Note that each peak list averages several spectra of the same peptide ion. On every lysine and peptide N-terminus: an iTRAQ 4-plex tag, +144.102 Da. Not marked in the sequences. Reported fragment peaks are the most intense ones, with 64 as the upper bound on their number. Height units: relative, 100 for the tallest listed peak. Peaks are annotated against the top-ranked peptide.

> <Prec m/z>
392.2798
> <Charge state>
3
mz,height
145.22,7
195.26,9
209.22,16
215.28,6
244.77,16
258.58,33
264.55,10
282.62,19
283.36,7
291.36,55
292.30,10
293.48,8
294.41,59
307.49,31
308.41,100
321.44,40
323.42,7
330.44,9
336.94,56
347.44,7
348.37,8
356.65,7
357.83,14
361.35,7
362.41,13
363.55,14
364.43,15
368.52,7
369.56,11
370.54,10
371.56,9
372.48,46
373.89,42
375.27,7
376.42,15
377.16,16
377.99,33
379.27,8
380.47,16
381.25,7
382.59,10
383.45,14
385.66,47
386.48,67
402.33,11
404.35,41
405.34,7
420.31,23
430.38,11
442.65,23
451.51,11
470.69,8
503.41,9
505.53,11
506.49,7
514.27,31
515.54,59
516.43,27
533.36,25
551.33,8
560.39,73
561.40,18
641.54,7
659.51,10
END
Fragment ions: 291.36 y1, 404.35 y2, 503.41 y3, 560.39 y4, 659.51 y5, 330.44 y5++, 209.22 b1++, 308.41 b3++, 336.94 b4++, 405.34 y2 isotope, 561.40 y4 isotope
Peptide: KVVGVIK
Conf.: secure, 99%
Mods: only the fixed ones; Chemical formula: C47[13C]9H103N12[15N]3O11; Calculated monoisotopic mass: 1173.8174 Da; Protein: Large ribosomal subunit protein uL11c (RPL11, Q9MAP3); Protein positions: 73-79; Organism: Arabidopsis thaliana; Order not shown by the fragments: none

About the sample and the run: Source species: Arabidopsis thaliana. The method of fragmentation was CID. MS2 resolution: low (0.5 m/z tolerance).